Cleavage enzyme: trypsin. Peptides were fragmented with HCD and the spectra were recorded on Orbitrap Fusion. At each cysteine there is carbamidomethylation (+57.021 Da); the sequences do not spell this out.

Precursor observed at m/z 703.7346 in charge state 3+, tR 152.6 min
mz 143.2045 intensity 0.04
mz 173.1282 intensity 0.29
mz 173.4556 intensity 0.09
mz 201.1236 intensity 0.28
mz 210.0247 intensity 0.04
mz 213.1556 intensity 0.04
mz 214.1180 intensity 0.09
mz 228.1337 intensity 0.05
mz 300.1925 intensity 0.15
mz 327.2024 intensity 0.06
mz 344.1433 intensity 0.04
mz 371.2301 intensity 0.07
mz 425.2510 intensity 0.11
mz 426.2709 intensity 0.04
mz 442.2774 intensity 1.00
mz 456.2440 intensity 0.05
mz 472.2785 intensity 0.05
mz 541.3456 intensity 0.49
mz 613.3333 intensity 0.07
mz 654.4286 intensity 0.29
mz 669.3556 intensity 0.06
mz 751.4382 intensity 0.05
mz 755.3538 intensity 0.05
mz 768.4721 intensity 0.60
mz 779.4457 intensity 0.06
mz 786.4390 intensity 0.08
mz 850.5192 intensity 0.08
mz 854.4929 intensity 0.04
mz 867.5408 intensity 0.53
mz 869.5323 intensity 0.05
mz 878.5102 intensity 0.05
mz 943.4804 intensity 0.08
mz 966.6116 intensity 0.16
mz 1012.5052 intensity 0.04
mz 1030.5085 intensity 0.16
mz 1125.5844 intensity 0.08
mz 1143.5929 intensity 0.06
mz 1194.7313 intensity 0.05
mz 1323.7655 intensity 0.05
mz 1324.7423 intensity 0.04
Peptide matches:
- SLVATSQVEDLVVNLVPLGR [near certain]
Molecular formula: C93H161N25O30; Error: -1.0 ppm; Intensity explained: 87%; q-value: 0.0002
What each peak is:
- a2, 173.13
- b2, 201.12
- VN internal, 214.12
- QV internal, 228.13
- b3, 300.19
- VNL internal, 327.20
- VED internal, 344.14
- b4, 371.23
- y4-NH3, 425.25
- LVVN internal, 426.27
- y4, 442.28
- b5, 472.28
- y5, 541.35
- y6, 654.43
- b7-H2O, 669.36
- y7, 768.47
- b8, 786.44
- y8-NH3, 850.52
- y8, 867.54
- y9, 966.61
- b10-H2O, 1012.51
- b10, 1030.51
- b11-H2O, 1125.58
- b11, 1143.59
- y11, 1194.73
- y12, 1323.77